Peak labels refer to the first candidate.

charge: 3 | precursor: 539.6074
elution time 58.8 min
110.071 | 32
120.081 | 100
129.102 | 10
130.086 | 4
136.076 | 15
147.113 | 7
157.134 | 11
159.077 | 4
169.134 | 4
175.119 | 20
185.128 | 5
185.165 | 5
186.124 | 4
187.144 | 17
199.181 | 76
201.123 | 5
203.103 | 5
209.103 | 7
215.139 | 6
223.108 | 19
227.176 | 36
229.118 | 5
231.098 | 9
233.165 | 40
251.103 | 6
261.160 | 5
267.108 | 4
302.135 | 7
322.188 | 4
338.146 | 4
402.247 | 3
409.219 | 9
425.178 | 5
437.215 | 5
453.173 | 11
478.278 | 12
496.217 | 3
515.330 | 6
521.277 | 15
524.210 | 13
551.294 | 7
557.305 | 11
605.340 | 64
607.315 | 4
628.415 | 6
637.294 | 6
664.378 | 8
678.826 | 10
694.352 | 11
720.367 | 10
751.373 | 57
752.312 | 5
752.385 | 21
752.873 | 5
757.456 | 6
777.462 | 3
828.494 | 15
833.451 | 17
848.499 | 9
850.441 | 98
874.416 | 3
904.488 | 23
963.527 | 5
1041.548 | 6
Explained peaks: 120.081 [imm. F], 605.340 [y5], 233.165 [a2], 110.071 [imm. H], 904.488 [y8], 175.119 [y1], 833.451 [y7], 136.076 [imm. Y], 521.277 [y9^2], 453.173 [int. DAEH], 720.367 [y6], 678.826 [y12^2], 409.219 [y3], 1041.548 [y9], 261.160 [b2], 437.215 [int. HALD], 322.188 [int. HAL], 338.146 [int. AEH]
Likeliest peptide: FIDAEHALDPVYAR, 0.99
PTMs: none | Chemical formula: C74H109N19O22 | Precursor error: +0.6 ppm | Intensity explained: 40% | Cleavages seen: 8 of 13 | Protein's organism: Dehalobacter restrictus | Measured neutral mass: 1615.800 Da | Peptide ends: one end was not made by the enzyme | Residues the ladder does not order: F1-I2, D3-E5, P10-V11, Y12-A13

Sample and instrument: The biological material was derived from Dehalobacter restrictus. The proteins had been digested by trypsin. Peptides were fragmented with HCD and the spectra were recorded on Orbitrap Exploris 480.